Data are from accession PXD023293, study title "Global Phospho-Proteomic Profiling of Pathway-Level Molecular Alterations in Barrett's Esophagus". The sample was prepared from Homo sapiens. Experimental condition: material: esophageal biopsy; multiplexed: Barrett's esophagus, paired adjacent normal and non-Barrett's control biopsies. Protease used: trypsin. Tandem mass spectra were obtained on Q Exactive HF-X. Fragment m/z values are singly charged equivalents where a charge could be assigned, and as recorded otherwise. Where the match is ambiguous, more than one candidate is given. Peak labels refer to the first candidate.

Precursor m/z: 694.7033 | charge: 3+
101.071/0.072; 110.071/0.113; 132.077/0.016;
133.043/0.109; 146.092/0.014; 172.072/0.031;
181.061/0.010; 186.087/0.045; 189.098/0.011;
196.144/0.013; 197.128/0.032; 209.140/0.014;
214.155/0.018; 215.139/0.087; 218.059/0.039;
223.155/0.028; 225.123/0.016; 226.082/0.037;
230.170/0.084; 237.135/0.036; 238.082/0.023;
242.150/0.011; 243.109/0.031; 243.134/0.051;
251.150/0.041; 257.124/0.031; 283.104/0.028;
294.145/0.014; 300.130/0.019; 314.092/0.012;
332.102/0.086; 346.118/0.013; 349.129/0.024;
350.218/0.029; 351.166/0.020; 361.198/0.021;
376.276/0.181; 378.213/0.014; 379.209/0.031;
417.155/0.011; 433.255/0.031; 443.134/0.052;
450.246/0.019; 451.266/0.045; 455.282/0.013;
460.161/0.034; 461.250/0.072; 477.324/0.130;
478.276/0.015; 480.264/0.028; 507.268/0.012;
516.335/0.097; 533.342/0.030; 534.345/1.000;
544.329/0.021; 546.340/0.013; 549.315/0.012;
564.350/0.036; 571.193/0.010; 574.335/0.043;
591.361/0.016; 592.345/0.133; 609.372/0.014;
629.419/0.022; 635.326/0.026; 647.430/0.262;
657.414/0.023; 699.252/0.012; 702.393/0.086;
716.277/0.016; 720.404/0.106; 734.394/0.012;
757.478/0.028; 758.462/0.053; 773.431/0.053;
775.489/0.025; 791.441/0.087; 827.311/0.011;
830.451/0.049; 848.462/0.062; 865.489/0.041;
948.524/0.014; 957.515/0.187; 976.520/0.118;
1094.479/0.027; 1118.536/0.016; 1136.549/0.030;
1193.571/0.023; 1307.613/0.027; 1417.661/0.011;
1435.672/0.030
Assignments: 376.276 = y1, 477.324 = y2, 534.345 = y3, 647.430 = y4, 775.489 = y5, 243.134 = b2, 592.345 = b5, 720.404 = b6, 791.441 = b7, 848.462 = b8, 976.520 = b9, 1136.549 = b10, 1193.571 = b11, 1307.613 = b12, 1435.672 = b13, 516.335 = y3-H2O, 629.419 = y4-H2O, 757.478 = y5-H2O, 758.462 = y5-NH3, 225.123 = b2-H2O, 461.250 = b4-H2O, 574.335 = b5-H2O, 702.393 = b6-H2O, 773.431 = b7-H2O, 830.451 = b8-H2O, 1118.536 = b10-H2O, 1417.661 = b13-H2O, 215.139 = a2, 564.350 = a5, 948.524 = a9, 172.072 = GN internal, 186.087 = GQ internal, 209.140 = VH-CO internal, 214.155 = IQ-CO internal, 218.059 = C[Carbamidomethyl]G internal, 223.155 = HI-CO internal, 237.135 = VH internal, 242.150 = IQ internal, 243.109 = NQ internal, 251.150 = HI internal, 257.124 = QAG internal, 300.130 = GNQ internal, 332.102 = C[Carbamidomethyl]GN internal, 346.118 = GQC[Carbamidomethyl] internal, 350.218 = IVH internal, 379.209 = HIQ internal, 417.155 = AGQC[Carbamidomethyl] internal, 450.246 = HIQA internal, 460.161 = QC[Carbamidomethyl]GN internal, 478.276 = VHIQ internal, 101.071 = Imm-Q, 110.071 = Imm-H, 133.043 = Imm-C(cam), 230.170 = whole tag
Best candidate: EIVHIQAGQC[Carbamidomethyl]GNQIGTK[TMT6plex]
Conf.: 99%
Chemical formula: C85[13C]4H149N26[15N]O28S
Explained intensity: 81%
Backbone bonds with an ion: 13 of 16
Protein match: Tubulin beta-6 chain (TUBB6, Q9BUF5)
Species: Homo sapiens
Residues whose order the peaks leave open: E1-I2, V3-I5